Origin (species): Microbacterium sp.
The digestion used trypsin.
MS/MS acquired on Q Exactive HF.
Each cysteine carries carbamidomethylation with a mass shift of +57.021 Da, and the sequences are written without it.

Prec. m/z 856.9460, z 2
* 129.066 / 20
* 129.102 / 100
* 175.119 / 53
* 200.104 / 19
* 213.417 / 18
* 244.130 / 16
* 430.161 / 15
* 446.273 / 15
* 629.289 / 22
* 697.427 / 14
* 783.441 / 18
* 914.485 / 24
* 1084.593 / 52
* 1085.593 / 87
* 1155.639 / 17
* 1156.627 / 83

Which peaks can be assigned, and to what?
- y1 +R, 175.119
- y4 +ASI, 446.273
- y7 +SHI, 783.441
- y8 +M, 914.485
- y10 +GI, 1084.593
- y11 +A, 1155.639
- b2 +GA, 129.066
- b3 +A, 200.104
- b5 +DD, 430.161
- b7 +KA, 629.289
- internal DK, 244.130

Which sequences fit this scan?
GAADDKAGIMSHIASIR (good, 90%)

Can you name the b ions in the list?
b2, b3, b5 and b7.

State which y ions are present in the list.
y1, y4, y7, y8, y10 and y11.

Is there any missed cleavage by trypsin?
1, C-terminal to K6.

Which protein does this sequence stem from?
Dipeptidase (MLI01_10630, A0A4Y4B359, Microbacterium maritypicum), residues 152 to 168; the same sequence is also encoded elsewhere (other genes: 3).